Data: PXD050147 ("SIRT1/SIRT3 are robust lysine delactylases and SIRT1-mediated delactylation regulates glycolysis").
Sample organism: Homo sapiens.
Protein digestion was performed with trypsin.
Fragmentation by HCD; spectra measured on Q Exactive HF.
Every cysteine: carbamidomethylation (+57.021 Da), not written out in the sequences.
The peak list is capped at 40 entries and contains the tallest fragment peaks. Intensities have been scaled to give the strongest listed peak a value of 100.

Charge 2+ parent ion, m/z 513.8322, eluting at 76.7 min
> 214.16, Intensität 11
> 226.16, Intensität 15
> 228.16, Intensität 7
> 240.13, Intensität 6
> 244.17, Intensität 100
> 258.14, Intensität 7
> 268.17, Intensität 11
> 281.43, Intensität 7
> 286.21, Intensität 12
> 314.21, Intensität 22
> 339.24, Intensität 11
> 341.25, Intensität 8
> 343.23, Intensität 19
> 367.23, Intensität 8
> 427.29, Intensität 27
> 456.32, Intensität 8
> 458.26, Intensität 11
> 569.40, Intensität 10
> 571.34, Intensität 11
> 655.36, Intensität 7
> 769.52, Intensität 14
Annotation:
244.17 y2
343.23 y3
456.32 y4
569.40 y5
769.52 y6
258.14 b3
458.26 b4
571.34 b5
226.16 y2-H2O
240.13 b3-H2O
286.21 internal IK[+72.0211]-CO
314.21 internal IK[+72.0211]
427.29 internal IK[+72.0211]I
Rank 1: SGIK[+72.0211]ILVPK
P(correct): 90%
Not ruled out: none in contention
Formula: C48H87N11O13
Theoretical neutral mass: 1025.6485 Da
Error: +1.3 ppm
Intensity explained: 79%
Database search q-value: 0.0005
Species: Homo sapiens